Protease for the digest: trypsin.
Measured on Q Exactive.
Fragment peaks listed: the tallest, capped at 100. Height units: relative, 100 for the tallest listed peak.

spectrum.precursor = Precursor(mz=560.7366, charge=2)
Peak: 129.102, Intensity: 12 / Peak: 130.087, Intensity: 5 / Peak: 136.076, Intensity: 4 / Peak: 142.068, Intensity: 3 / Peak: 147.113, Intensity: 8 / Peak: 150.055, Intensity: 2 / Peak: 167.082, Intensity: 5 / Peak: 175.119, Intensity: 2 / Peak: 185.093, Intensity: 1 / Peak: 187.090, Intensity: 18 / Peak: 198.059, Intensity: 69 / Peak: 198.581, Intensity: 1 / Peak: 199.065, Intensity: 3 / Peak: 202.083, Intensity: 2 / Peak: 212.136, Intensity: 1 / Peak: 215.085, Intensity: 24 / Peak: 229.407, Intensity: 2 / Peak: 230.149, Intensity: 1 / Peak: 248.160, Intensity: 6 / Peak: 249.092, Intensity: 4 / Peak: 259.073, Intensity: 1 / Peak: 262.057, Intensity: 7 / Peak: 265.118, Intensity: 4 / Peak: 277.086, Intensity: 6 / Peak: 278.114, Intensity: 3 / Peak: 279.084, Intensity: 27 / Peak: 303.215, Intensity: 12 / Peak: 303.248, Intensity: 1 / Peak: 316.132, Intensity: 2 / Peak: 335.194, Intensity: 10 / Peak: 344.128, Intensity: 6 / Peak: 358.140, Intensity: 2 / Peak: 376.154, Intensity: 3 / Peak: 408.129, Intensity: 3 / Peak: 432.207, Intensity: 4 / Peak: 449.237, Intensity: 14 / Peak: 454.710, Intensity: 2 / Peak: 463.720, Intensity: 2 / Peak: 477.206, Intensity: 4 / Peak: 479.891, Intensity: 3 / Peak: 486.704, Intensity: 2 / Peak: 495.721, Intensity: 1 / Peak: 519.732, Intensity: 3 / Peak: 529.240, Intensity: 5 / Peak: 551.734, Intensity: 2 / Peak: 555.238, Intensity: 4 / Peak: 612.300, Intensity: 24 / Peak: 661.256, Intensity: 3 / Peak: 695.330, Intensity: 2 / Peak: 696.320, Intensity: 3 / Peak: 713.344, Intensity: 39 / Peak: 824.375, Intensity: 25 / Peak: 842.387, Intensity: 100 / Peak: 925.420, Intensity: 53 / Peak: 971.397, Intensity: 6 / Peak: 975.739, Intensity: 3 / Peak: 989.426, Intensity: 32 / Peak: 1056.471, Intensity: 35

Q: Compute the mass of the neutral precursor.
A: Neutral mass: 1119.459 Da; formula: (m/z − 1.00728) × 2.

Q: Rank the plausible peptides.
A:
* MM(ox)ETYNSTK, probability 0.98

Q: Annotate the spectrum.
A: 842.387: y7 | 713.344: y6 | 989.426: y8 | 279.084: b2 | 824.375: y7-18 | 612.300: y5 | 215.085: b2-64 | 449.237: y4 | 129.102: y1-18 | 335.194: y3 | 147.113: y1 | 248.160: y2 | 344.128: b3-64 | 277.086: internal M(ox)E | 130.087: y1-17 | 432.207: y4-17 | 249.092: internal M(ox)E-28 | 265.118: internal TY | 136.076: Imm-Y | 408.129: b3 | 278.114: internal YN | 696.320: y6-17 | 551.734: prec-18^2 | 695.330: y6-18 | 486.704: y8-17^2 | 202.083: internal NS | 259.073: internal M(ox)E-18 | 230.149: y2-18

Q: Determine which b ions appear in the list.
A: b2 and b3.